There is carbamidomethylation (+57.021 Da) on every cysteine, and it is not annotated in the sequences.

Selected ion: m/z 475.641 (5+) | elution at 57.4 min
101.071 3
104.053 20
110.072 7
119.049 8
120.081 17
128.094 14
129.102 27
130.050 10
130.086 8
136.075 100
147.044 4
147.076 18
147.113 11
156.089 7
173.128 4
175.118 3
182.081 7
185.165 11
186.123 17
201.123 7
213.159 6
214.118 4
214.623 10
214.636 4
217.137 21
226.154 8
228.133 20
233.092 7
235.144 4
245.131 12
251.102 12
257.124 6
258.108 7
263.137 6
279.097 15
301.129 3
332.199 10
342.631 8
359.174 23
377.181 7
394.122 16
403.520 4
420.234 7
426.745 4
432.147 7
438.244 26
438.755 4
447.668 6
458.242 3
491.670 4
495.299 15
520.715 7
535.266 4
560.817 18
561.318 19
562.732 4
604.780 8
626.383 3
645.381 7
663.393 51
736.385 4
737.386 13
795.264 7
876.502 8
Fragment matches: 147.113 -> y1, 438.244 -> y4, 663.393 -> y6, 332.199 -> y6++, 876.502 -> y8, 438.755 -> y8++, 495.299 -> y9++, 560.817 -> y10++, 279.097 -> b2, 394.122 -> b3, 520.715 -> b8++, 129.102 -> y1-H2O, 130.086 -> y1-NH3, 420.234 -> y4-H2O, 251.102 -> a2, 186.123 -> int. NV-CO, 214.118 -> int. NV, 217.137 -> int. LM-CO, 226.154 -> int. PK, 228.133 -> int. LN, 245.131 -> int. LM, 359.174 -> int. MLN, 458.242 -> int. MLNV, 104.053 -> imm(M), 110.072 -> imm(H), 136.075 -> imm(Y), 561.318 -> y10++ iso1
Match: YDDLKEEM[Oxidation]TLMLNVPKPGHK (confidence 90%)
Molecular formula: C104H168N26O33S2
Calculated monoisotopic mass: 2373.1709 Da
Matched intensity: 66%
Source protein: Unconventional myosin-Va (Myo5a, Q99104)
Location: 1092-1111
Precursor neutral mass: 2373.169 Da
Residues whose order the peaks leave open: Y1-D2, L4-M8, T9-L10, N13-V14, P15-K16, P17-H19

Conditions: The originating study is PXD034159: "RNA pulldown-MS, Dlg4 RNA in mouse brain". Organism of origin: Mus musculus. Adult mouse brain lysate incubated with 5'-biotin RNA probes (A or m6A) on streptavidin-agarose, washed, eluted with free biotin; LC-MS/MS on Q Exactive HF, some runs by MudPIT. Experimental condition: material: brain lysate; extract: RNA pulldown eluate (biotin elution). Proteins were subjected to digestion with trypsin. Measured on Q Exactive HF.